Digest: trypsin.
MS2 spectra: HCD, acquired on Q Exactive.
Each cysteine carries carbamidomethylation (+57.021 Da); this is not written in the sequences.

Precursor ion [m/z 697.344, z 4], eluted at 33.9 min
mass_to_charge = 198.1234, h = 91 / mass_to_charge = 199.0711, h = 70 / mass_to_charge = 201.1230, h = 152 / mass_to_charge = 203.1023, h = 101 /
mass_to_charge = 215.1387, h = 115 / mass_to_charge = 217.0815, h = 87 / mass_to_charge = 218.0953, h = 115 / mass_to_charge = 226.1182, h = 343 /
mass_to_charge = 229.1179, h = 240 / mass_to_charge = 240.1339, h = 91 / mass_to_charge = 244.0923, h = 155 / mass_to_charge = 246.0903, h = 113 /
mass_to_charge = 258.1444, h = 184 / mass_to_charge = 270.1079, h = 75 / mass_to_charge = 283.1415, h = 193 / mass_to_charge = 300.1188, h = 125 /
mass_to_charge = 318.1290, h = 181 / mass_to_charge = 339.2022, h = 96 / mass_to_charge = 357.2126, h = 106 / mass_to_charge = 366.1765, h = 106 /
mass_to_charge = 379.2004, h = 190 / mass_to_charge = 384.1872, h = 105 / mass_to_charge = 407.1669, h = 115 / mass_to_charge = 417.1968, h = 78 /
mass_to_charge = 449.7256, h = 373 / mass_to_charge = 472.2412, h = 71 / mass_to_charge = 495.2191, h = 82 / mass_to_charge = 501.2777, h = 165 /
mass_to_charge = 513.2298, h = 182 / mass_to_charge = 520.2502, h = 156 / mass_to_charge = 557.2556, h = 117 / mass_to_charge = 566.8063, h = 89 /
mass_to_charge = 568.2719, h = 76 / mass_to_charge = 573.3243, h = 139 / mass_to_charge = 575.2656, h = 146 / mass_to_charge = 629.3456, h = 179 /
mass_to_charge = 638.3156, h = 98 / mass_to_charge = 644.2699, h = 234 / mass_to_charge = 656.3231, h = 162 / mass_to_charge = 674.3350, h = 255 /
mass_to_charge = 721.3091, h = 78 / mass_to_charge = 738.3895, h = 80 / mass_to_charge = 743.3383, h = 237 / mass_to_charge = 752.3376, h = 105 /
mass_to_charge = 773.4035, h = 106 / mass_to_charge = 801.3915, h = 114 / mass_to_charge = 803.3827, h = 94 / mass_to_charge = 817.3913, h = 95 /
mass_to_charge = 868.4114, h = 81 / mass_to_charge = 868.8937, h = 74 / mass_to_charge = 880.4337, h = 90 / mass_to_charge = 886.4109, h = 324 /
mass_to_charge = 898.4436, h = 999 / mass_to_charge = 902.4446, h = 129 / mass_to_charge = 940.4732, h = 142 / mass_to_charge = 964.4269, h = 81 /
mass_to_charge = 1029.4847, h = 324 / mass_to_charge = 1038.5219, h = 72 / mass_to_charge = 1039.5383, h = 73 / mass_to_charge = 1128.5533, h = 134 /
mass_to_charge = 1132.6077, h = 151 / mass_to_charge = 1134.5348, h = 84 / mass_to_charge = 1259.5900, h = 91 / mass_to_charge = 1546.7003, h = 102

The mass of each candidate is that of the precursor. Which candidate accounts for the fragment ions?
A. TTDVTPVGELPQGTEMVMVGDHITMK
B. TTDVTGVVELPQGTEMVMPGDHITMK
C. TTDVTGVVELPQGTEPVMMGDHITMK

Choice B (TTDVTGVVELPQGTEMVMPGDHITMK). Series b and y, matched ions: 6 for A, 17 for B and 13 for C.

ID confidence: 99%
Peak labels: 198.1234: internal PQ-28 | 199.0711: internal TD-18 | 201.1230: internal VT | 203.1023: b2 | 215.1387: internal IT | 217.0815: internal TD | 226.1182: internal PQ | 229.1179: internal VE | 240.1339: internal VTG-18 | 258.1444: internal VTG | 270.1079: internal PGD | 283.1415: internal PQG | 300.1188: b3-18 | 318.1290: b3 | 339.2022: internal LPQ | 357.2126: internal VTGV | 366.1765: internal DHI | 379.2004: y3 | 384.1872: internal PQGT | 407.1669: internal PGDH | 417.1968: b4 | 449.7256: y8^2 | 513.2298: internal PQGTE | 520.2502: internal PGDHI | 557.2556: b6-18 | 575.2656: b6 | 629.3456: y5 | 644.2699: internal PQGTEM | 656.3231: b7-18 | 674.3350: b7 | 773.4035: b8 | 801.3915: y7 | 880.4337: y8-18 | 886.4109: y16^2 | 898.4436: y8 | 902.4446: b9 | 1029.4847: y9 | 1128.5533: y10 | 1259.5900: y11 | 1546.7003: y14